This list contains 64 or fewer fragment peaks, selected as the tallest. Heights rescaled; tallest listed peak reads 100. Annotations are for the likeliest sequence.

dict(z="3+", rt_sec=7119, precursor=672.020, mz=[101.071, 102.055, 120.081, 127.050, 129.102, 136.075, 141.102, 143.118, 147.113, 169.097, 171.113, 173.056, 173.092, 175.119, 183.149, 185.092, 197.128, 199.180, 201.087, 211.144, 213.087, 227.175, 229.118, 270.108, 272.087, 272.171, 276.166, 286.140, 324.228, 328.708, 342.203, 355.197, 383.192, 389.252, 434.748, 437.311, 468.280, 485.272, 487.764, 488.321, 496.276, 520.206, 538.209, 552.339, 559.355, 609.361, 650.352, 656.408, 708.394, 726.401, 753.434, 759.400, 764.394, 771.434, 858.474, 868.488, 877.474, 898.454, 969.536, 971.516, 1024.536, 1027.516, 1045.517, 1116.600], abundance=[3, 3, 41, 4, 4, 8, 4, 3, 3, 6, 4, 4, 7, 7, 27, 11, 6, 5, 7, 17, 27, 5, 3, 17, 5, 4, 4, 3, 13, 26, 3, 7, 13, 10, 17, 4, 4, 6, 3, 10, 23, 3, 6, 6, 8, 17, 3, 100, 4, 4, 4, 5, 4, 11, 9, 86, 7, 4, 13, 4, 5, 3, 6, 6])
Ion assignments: 656.41 y6, 868.49 y8, 120.08 immonium F, 213.09 int. DP, 183.15 int. PI-28, 328.71 y6^2+, 496.28 b5, 434.75 y8^2+, 609.36 b6, 270.11 b3, 211.14 int. PI, 969.54 y9, 324.23 int. PIL, 383.19 b4, 771.43 y7, 185.09 int. DP-28, 488.32 y4, 389.25 y3, 559.36 y5, 355.20 a4, 175.12 y1, 1116.60 y10, 485.27 y9^2+, 1045.52 b10, 552.34 int. PILID, 169.10 int. PA, 199.18 int. IL-28, 227.18 int. IL, 898.45 b9, 141.10 int. PA-28, 276.17 y2, 173.06 b2, 437.31 int. PILI, 171.11 int. AV, 468.28 a5, 229.12 int. ID, 1027.52 b10-18, 143.12 int. AV-28, 342.20 int. LID
Potential peptides:
#1 GDPILIDSSFTPDPAVITR	strong
#2 GDPILVDSTFTPDPAVITR	very weak
Theoretical neutral mass: 2013.0419 Da
Protein match: 5'-nucleotidase (RL4075, Q1MBW9)
Position in protein: 303-321
Organism: Rhizobium johnstonii

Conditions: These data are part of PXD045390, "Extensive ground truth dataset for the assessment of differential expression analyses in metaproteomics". Proteins were digested with trypsin. Spectra were recorded on Orbitrap Exploris 480 using HCD fragmentation.